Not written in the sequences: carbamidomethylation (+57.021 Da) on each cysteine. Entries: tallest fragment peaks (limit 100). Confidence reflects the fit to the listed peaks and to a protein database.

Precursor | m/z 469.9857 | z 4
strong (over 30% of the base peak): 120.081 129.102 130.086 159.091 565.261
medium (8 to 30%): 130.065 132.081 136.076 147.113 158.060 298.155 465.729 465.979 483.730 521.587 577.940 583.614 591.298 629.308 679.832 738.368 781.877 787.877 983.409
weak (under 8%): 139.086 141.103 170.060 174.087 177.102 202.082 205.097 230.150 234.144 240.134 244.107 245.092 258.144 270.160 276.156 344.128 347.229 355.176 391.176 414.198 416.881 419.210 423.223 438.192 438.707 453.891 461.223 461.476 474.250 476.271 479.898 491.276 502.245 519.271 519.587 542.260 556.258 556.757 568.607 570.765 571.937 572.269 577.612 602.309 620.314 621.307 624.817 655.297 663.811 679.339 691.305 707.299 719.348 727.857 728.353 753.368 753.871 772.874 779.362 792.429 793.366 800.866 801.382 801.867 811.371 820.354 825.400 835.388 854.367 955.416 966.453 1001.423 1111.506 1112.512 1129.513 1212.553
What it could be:
#1 KWGFTKYEREEFEK - near certain
Modifications: none
Elemental formula: C88H125N21O25
Monoisotopic mass: 1875.9155 Da
Share of listed intensity explained: 64%
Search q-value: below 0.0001
Taxon: Trichoplusia ni
Residues whose order the peaks leave open: R9-E11
Marked peaks: 120.08 F immonium, 129.10 y1-18, 130.09 y1-17, 136.08 Y immonium, 147.11 y1, 159.09 W immonium, 177.10 internal-GF-28, 205.10 internal-GF, 230.15 internal-TK, 244.11 internal-WG, 258.14 y2-18, 276.16 y2, 298.16 b2-17, 355.18 b3-17, 391.18 internal-WGF, 419.21 y6^2, 423.22 y3, 465.73 p-17^4, 465.98 p-17^4+i, 483.73 y7^2, 491.28 a4, 502.25 b4-17, 519.27 b4, 521.59 y12^3, 556.26 y8-18^2, 556.76 y8-18^2+i, 565.26 y8^2, 577.61 b13^3, 583.61 y13^3, 602.31 b5-18, 620.31 b5, 629.31 y9^2, 679.83 y10^2, 719.35 b11-17^2, 727.86 b11^2, 728.35 b11^2+i, 753.37 y11^2, 753.87 y11^2+i, 772.87 y12-18^2, 781.88 y12^2, 966.45 y7, 1111.51 y8-18, 1112.51 y8-18+i, 1129.51 y8

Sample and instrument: The biological source of the sample is Trichoplusia ni. Proteolysis: trypsin. Fragmentation: HCD; instrument: Orbitrap Exploris 480.